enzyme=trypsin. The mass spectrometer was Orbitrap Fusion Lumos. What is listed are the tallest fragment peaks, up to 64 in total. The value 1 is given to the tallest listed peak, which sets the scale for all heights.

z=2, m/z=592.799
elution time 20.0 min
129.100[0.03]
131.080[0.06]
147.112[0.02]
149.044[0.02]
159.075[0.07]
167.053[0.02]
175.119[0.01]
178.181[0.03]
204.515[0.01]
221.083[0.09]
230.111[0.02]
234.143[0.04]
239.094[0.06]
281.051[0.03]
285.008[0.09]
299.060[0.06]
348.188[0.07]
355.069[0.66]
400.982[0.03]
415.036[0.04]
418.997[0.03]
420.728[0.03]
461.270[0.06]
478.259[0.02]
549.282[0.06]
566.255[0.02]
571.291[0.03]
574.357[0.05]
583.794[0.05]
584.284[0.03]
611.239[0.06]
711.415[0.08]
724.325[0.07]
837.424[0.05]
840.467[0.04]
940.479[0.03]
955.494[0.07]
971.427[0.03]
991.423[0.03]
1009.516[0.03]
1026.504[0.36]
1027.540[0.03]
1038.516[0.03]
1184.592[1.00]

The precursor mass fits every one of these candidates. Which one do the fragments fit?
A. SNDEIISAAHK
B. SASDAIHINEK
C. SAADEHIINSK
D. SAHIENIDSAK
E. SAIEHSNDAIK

Answer C: SAADEHIINSK. A count of matched b and y ions gives 2 for A, 4 for B, 16 for C, 4 for D and 4 for E.

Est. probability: 0.99
Ion assignments:
- y1 +K, 147.112
- y2 +S, 234.143
- y3 +N, 348.188
- y4 +I, 461.270
- y5 +I, 574.357
- y6 +H, 711.415
- y7 +E, 840.467
- y7^2, 420.728
- y8 +D, 955.494
- y9 +A, 1026.504
- y10^2 +A, 549.282
- b2 +SA, 159.075
- b3 +A, 230.111
- b6 +DEH, 611.239
- b7 +I, 724.325
- b8 +I, 837.424
- y1-18, 129.100
- a2, 131.080
- precursor-18^2, 583.794
- precursor-17^2, 584.284
- precursor, 1184.592